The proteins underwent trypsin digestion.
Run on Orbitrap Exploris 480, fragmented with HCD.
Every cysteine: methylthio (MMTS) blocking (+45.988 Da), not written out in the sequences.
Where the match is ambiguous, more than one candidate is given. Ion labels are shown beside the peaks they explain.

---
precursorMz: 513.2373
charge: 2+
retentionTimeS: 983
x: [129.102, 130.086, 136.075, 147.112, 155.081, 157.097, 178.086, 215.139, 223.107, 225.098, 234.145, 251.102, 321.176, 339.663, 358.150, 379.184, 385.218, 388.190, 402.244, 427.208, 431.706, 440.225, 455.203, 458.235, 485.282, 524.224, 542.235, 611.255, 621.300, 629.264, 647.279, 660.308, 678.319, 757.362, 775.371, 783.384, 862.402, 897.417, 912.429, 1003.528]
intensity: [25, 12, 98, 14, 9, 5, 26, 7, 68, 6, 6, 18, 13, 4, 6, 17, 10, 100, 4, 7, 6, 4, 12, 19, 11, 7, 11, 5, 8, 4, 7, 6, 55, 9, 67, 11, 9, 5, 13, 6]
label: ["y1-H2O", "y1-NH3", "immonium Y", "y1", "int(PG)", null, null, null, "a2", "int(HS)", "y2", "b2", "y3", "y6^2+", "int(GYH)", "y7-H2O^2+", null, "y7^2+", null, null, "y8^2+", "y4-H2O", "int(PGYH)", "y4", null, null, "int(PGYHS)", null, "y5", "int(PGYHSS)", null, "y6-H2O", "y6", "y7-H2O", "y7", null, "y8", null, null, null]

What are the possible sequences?
YSPGYHSSK, very high

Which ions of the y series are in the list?
y1, y2, y3, y4, y5, y6, y7 and y8.

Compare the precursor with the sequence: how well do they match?
-1.3 ppm, based on a calculated m/z of 513.2380.